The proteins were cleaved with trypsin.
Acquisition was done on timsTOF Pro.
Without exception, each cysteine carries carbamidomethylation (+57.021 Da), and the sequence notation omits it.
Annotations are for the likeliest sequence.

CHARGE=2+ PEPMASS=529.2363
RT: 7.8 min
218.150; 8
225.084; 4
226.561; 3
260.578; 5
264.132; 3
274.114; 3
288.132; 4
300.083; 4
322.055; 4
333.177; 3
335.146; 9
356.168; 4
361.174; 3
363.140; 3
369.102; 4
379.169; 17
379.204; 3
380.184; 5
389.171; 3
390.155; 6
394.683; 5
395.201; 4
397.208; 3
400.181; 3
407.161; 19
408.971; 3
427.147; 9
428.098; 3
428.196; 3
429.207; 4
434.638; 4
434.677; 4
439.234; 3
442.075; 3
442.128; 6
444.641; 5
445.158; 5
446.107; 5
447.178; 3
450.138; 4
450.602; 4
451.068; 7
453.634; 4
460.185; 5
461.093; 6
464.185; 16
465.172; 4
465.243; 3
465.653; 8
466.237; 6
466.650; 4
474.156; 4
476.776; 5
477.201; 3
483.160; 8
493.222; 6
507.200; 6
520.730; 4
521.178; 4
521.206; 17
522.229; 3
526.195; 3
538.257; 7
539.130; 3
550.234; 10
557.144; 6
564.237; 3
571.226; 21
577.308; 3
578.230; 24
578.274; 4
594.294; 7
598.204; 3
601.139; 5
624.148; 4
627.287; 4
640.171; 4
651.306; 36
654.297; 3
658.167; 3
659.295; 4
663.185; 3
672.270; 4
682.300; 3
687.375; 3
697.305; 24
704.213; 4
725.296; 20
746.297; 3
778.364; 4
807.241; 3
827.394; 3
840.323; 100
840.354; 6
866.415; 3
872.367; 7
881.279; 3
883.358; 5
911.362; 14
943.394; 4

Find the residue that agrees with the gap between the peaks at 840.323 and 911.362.
The gap is 71.039, which matches alanine (A), residue mass 71.037.

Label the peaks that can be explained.
y2 = 218.150, y3 = 333.177, y6 = 594.294, y7 = 651.306, y8++ = 394.683, b4 = 407.161, b5 = 464.185, b6 = 521.206, b7 = 578.230, b8 = 725.296, b9 = 840.323, b10 = 911.362, b10-H2O++ = 447.178, a4 = 379.169, a7 = 550.234, a8 = 697.305, prec-NH3++ = 520.730

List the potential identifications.
[-17.0265]-QGTHGGGFDAK - 0.99

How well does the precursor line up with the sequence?
The expected m/z is 529.2385, making the error -4.2 ppm.

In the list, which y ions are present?
y2, y3, y6, y7 and y8.

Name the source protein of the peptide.
Pentraxin family member (LOC116049527, A0A8D0CY19, Sander lucioperca), residues 154 to 164.

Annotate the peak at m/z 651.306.
It is y7 at m/z 651.306: the last 7 residues (GGGFDAK), charge 1+.